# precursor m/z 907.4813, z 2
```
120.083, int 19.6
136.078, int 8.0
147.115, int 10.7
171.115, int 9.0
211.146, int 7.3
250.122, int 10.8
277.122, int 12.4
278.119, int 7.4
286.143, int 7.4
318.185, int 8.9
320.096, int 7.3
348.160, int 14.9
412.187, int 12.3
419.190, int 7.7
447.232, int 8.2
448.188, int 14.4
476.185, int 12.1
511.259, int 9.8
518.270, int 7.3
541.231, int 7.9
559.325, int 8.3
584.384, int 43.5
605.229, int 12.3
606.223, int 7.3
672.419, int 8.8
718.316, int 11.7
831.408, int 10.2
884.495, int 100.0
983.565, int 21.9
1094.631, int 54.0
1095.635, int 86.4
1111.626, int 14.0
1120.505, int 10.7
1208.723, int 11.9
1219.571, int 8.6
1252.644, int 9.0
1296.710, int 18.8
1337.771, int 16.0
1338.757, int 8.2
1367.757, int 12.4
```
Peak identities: 884.495 [y8]; 983.565 [y9]; 120.083 [imm(F)]; 1296.710 [y12]; 348.160 [internal AFE]; 1111.626 [y10]; 1367.757 [y13]; 147.115 [y1]; 831.408 [b8]; 171.115 [b2]; 318.185 [b3]; 672.419 [y6]; 559.325 [y5]; 447.232 [b4]; 518.270 [b5]
Peptide matches:
  VAFEAGQQVPDINNALK (fairly confident, 90%)
Monoisotopic mass: 1812.9370 Da; Precursor mass error: +6.1 ppm; Matched intensity: 40%; Bonds covered: 10 of 16; Precursor neutral mass: 1812.948 Da; Termini: one end was not made by the enzyme; Residues the ladder does not order: V1-A2, G6-Q7, P10-D11, N13-L16

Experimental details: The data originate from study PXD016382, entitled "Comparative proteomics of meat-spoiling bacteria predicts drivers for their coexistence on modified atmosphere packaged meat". Recorded for this sample: material: bacterial cells; medium: meat simulation medium; time: exponential growth phase. Proteolysis was carried out with trypsin. The measurements used Q Exactive HF-X as the mass spectrometer and HCD for fragmentation.